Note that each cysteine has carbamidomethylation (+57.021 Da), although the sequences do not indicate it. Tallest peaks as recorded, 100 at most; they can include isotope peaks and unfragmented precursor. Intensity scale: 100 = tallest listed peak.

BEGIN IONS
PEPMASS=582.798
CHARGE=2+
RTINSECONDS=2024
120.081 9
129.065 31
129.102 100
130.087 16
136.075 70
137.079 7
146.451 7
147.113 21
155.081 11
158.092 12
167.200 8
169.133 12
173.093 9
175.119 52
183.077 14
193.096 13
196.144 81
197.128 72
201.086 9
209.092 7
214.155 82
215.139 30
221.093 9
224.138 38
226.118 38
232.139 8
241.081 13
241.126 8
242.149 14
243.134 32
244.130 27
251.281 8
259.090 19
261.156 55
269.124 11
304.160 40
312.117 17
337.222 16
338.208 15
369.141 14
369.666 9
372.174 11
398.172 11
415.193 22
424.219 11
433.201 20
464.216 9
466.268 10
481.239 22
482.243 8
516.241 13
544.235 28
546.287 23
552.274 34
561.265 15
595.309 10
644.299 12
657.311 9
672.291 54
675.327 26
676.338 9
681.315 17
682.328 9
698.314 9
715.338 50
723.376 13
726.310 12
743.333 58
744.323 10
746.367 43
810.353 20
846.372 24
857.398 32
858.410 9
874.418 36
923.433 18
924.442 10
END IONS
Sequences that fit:
* QLLEEAGYNK, 99%
Modifications: none
Elemental formula: C51H81N13O18
Monoisotopic mass: 1163.5823 Da
Cleavages seen: 8 of 9
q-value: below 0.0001
Protein match: Periplasmic oligopeptide-binding protein OppA (oppA, B4EXB0)
Protein's organism: Proteus mirabilis
Assigned peaks: 147.11 (y1 +K); 261.16 (y2 +N); 424.22 (y3 +Y); 481.24 (y4 +G); 552.27 (y5 +A); 681.32 (y6 +E); 810.35 (y7 +E); 923.43 (y8 +L); 242.15 (b2 +QL); 129.10 (y1-H2O); 130.09 (y1-NH3); 244.13 (y2-NH3); 464.22 (y4-NH3); 224.14 (b2-H2O); 337.22 (b3-H2O); 338.21 (b3-NH3); 466.27 (b4-H2O); 595.31 (b5-H2O); 723.38 (b7-H2O); 214.16 (a2); 372.17 (int(LEE)); 136.08 (immonium Y); 137.08 (immonium Y M+1); 482.24 (y4 M+1); 924.44 (y8 M+1)
Looks chimeric with: REEEQAMQAEIEER, 3+, precursor 583.27. Ions: 175.12 (y1); 304.16 (y2); 415.19 (b3); 433.20 (y3); 544.24 (b4); 546.29 (y4); 672.29 (b5); 675.33 (y5); 743.33 (b6); 746.37 (y6); 874.42 (y7)

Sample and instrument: Species in the dataset: Candida albicans and Proteus mirabilis HI4320. Digest: trypsin. Mass spectrometer used: Q Exactive HF.